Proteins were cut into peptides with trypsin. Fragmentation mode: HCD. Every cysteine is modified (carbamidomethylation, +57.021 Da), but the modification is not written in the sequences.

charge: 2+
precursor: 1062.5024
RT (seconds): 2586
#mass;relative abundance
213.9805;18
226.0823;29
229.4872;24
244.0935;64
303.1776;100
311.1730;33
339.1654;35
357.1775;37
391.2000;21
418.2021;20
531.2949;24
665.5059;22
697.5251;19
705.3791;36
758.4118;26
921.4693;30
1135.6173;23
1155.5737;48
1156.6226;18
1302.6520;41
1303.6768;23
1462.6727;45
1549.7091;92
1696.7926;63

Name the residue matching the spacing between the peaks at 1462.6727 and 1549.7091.
Gap 87.0364: serine (S), residue mass 87.0320.

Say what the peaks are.
303.18 = y2; 1549.71 = y12; 244.09 = b2; 1696.79 = y13; 1155.57 = y9; 1462.67 = y11; 1302.65 = y10; 357.18 = b3; 339.17 = b3-18; 921.47 = y7; 226.08 = b2-18; 758.41 = y6; 531.29 = y4; 391.20 = int(YNI); 418.20 = y3

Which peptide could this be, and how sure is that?
1. ENIAFSCFSFYNIIDQR - 0.99

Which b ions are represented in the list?
b2 and b3.

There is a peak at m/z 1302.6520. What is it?
m/z 1302.6520: y10, the last 10 residues (FSFYNIIDQR), charge 1+.

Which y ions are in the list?
y2, y3, y4, y6, y7, y9, y10, y11, y12 and y13.